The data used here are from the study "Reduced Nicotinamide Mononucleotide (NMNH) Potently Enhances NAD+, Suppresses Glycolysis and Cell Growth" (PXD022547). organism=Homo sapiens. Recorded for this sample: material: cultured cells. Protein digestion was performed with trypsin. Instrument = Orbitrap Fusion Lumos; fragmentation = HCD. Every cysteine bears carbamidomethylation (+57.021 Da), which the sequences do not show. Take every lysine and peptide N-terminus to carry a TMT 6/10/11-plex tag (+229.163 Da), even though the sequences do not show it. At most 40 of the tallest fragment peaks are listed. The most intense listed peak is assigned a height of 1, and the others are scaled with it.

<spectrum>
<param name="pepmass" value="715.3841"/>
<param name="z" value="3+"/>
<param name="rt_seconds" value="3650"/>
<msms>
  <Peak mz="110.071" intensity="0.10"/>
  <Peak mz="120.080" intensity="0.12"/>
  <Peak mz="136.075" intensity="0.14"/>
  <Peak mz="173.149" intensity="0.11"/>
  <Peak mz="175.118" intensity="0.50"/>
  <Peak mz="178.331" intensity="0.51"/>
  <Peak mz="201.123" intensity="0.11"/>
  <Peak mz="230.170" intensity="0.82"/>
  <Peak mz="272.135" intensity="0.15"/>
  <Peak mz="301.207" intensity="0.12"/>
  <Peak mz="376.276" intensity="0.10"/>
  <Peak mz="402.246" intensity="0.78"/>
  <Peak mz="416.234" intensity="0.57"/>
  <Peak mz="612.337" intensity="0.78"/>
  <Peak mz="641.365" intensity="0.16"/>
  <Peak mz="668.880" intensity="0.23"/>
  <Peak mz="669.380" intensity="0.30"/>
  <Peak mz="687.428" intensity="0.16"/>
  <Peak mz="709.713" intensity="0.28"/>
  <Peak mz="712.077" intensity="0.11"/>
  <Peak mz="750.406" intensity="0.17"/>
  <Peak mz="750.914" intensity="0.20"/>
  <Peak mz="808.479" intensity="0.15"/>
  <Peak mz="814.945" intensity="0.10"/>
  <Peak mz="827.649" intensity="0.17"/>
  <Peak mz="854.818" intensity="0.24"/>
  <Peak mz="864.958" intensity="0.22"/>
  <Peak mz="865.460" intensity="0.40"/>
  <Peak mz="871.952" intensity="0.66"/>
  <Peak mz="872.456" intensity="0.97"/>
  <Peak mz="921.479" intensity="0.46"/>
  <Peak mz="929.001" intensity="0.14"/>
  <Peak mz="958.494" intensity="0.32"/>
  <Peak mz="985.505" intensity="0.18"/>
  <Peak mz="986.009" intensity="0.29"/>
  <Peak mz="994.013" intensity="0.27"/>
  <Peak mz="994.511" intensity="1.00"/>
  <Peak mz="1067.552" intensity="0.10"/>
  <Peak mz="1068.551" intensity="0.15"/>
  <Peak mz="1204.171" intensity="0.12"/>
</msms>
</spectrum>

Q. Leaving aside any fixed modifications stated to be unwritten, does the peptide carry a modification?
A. None.

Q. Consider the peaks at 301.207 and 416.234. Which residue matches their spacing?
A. The residue mass of aspartate (D) is 115.027, which matches the gap of 115.027.

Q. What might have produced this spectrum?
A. ADFSTKDIYQDLNR
Reliability: 99%

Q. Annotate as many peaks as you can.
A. 120.080 (imm F), 136.075 (imm Y), 175.118 (y1), 230.170 (cleaved tag), 272.135 (y2-NH3), 301.207 (b1), 402.246 (y3), 416.234 (b2), 612.337 (b7++), 668.880 (b8++), 669.380 (b8++ iso1), 687.428 (internal-TKDI), 709.713 (precursor-NH3+++), 750.406 (b9++), 750.914 (b9++ iso1), 864.958 (y12++), 865.460 (y12++ iso1), 871.952 (b11++), 872.456 (b11++ iso1), 921.479 (y7)

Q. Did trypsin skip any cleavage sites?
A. Total missed: 1 (after K6).

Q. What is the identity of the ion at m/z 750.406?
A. Ion: b9++. m/z: 750.406. Corresponds to the first 9 residues (ADFSTKDIY), charge 2+.

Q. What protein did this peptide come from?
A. DNA mismatch repair protein Msh2 (MSH2, P43246), residues 230 to 243.

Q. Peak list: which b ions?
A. b1, b2, b7, b8, b9 and b11.